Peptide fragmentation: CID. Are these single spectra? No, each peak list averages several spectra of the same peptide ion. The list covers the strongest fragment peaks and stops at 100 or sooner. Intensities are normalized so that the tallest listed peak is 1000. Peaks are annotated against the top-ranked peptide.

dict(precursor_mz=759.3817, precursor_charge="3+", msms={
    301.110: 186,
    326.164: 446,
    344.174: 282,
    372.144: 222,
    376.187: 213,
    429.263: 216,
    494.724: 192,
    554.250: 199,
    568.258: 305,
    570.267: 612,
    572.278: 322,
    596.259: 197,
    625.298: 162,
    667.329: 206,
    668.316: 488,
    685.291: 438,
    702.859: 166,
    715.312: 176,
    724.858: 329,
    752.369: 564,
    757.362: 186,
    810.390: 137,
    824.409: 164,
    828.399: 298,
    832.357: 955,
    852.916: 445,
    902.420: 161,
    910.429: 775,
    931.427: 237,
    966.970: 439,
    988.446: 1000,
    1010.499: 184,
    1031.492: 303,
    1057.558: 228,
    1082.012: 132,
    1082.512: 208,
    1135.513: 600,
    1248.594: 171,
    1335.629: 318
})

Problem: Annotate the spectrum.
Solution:
376.187 → y4
570.267 → y6
685.291 → y7
832.357 → y8
931.427 → y9
988.446 → y10
494.724 → y10^2
1135.513 → y11
568.258 → y11^2
1248.594 → y12
1335.629 → y13
668.316 → y13^2
724.858 → y14^2
824.409 → y16^2
852.916 → y17^2
910.429 → y18^2
966.970 → y19^2
1031.492 → y20^2
1082.012 → y21^2
344.174 → b3
757.362 → b7
828.399 → b8
326.164 → b3-H2O
810.390 → b8-H2O
1010.499 → b10-H2O
301.110 → int DGQ
372.144 → int DGQA
1082.512 → y21^2 13C

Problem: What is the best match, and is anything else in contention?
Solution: {"LTEIDGQAISLFGVFDGHGGSR": 0.99}

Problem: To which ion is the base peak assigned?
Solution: m/z 988.446, ion y10, the last 10 residues (GVFDGHGGSR), charge 1+.

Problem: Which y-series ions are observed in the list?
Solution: y4, y6, y7, y8, y9, y10, y11, y12, y13, y14, y16, y17, y18, y19, y20 and y21.

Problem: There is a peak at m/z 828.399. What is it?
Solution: The ion b8 gives the peak at m/z 828.399; it corresponds to the first 8 residues (LTEIDGQA), charge 1+.